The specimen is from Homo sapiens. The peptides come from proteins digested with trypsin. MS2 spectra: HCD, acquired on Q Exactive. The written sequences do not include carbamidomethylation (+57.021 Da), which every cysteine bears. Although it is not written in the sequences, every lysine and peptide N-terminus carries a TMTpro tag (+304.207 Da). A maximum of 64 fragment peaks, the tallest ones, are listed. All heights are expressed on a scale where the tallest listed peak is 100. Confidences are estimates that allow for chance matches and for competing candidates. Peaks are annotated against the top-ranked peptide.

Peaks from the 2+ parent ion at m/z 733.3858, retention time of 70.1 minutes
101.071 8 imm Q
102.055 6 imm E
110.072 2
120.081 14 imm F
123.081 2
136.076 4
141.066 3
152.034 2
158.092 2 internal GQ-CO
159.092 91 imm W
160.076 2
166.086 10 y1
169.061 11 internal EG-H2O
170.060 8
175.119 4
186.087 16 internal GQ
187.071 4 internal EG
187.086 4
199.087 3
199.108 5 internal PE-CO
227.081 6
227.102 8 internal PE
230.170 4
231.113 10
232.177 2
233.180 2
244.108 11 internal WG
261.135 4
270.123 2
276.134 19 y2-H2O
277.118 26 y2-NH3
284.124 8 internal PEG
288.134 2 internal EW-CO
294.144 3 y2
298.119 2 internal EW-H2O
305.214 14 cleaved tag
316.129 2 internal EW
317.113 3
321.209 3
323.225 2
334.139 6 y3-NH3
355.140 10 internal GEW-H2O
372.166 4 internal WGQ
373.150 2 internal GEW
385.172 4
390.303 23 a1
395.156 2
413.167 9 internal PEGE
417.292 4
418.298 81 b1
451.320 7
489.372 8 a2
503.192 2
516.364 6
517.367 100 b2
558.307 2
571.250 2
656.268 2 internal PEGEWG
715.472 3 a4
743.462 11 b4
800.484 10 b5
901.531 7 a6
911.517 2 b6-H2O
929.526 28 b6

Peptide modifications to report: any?
The answer is no.

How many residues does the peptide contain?
It has 10 residues.

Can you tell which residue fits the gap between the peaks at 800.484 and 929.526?
The separation is 129.042, consistent with glutamate (E) at residue mass 129.043.

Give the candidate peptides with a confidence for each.
IVPEGEWGQF
Conf.: very strong